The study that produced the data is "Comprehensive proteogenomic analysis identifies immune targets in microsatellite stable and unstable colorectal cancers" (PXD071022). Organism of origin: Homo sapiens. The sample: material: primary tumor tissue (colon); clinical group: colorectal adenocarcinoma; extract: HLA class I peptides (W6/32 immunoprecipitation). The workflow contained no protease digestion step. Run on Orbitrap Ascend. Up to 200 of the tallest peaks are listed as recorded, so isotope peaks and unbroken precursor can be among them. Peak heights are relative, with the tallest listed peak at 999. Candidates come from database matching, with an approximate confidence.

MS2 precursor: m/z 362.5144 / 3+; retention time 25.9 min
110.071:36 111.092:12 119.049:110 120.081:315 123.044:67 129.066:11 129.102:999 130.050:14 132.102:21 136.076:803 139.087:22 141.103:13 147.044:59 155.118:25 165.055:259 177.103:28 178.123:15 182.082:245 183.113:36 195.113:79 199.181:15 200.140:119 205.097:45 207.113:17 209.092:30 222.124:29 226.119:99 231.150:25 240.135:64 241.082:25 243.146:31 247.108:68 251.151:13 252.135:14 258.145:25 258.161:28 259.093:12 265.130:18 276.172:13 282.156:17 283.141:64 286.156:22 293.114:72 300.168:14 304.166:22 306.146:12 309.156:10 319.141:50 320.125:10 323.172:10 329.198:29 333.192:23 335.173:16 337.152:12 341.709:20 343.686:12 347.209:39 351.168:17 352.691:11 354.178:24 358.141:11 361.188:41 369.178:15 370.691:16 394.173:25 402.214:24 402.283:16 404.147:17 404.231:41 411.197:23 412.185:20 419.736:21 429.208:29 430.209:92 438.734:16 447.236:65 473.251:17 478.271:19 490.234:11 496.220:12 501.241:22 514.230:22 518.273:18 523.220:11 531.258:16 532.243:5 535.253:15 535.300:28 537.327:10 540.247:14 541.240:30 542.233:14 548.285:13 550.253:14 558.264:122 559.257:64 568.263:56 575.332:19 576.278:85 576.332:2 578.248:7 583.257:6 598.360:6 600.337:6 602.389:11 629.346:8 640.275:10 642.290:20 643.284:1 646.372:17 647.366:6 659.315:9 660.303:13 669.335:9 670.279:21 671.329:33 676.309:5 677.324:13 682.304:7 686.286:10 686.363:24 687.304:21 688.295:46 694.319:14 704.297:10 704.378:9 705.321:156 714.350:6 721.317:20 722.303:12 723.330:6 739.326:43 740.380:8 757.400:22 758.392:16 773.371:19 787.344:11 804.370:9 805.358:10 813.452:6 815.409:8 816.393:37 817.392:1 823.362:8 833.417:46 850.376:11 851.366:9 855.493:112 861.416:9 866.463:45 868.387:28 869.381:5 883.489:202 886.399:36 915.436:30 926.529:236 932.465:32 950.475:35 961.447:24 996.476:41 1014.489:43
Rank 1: AKFGNKEEY
Assignment confidence: almost certain
Molecular formula: C49H72N12O16
Monoisotopic mass: 1084.5189 Da
Error: +2.2 ppm
Share of listed intensity explained: 32%
Organism: Homo sapiens
Stretches of unproven order: none
Peak assignments:
136.08,immonium Y
120.08,immonium F
182.08,y1
200.14,b2
293.11,y2-H2O
447.24,KFGN internal
568.26,y4
319.14,FGN internal
739.33,y6
1014.49,y8
996.48,y8-H2O
404.23,b4
347.21,b3
183.11,b2-NH3
886.40,y7
329.20,b3-H2O
429.21,GNKE internal
868.39,y7-H2O
333.19,KFG internal
757.40,b7-H2O
721.32,y6-H2O
518.27,b5
646.37,b6
758.39,b7-NH3
300.17,GNK internal
550.25,y4-H2O
722.30,y6-NH3
629.35,b6-NH3
682.30,y5